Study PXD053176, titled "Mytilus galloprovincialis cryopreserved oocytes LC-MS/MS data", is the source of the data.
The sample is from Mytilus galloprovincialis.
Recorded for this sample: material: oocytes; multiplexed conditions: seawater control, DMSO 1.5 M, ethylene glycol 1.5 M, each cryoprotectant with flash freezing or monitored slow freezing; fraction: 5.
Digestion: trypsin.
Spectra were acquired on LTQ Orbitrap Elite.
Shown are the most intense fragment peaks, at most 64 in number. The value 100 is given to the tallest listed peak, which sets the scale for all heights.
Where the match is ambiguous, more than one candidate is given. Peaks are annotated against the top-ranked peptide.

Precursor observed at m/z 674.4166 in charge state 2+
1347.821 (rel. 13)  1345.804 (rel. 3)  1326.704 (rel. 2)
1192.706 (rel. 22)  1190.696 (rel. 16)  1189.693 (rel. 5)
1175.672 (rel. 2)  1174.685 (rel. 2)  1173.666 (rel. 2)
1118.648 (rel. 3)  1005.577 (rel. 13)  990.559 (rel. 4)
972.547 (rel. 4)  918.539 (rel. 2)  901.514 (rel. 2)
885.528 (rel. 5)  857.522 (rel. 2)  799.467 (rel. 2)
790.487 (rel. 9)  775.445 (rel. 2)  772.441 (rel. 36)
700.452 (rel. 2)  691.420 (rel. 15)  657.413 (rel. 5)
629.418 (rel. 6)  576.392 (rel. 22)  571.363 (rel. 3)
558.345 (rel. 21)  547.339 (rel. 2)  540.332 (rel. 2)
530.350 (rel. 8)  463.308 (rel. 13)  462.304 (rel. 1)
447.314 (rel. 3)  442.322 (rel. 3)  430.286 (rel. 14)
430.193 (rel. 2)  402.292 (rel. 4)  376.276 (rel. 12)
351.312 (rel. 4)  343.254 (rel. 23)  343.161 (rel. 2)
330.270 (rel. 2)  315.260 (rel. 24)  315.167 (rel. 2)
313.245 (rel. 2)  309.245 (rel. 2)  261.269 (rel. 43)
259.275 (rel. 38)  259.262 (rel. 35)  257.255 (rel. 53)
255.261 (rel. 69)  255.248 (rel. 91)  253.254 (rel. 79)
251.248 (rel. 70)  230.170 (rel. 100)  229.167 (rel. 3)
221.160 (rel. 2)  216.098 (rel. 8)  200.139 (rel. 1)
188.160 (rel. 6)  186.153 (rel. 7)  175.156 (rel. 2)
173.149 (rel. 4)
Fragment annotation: y1 (376.276) | y2 (463.308) | y3 (576.392) | y4 (691.420) | y5 (790.487) | y6 (918.539) | y7 (1005.577) | b1 (343.254) | b2 (430.286) | b3 (558.345) | b4 (657.413) | b5 (772.441) | b6 (885.528) | y6-NH3 (901.514) | b3-H2O (540.332) | a1 (315.260) | a2 (402.292) | a3 (530.350) | a4 (629.418) | parent (1347.821) | internal SQV (315.167) | internal QVD (343.161) | internal SQVD (430.193) | whole tag (230.170)
Potential peptides:
1) (tmt)-LSQVDLSK(tmt): 99%
Modifications: a TMT 6/10/11-plex tag on the N-terminus and a TMT 6/10/11-plex tag on K8; Molecular formula: C54[13C]8H108N12[15N]2O18; Bonds covered: 7 of 7; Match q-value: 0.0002; Source protein: VWFD domain-containing protein (MGAL_10B075027, A0A8B6DL53); Position in protein: 868-875; Organism: Mytilus galloprovincialis; Measured neutral mass: 1346.819 Da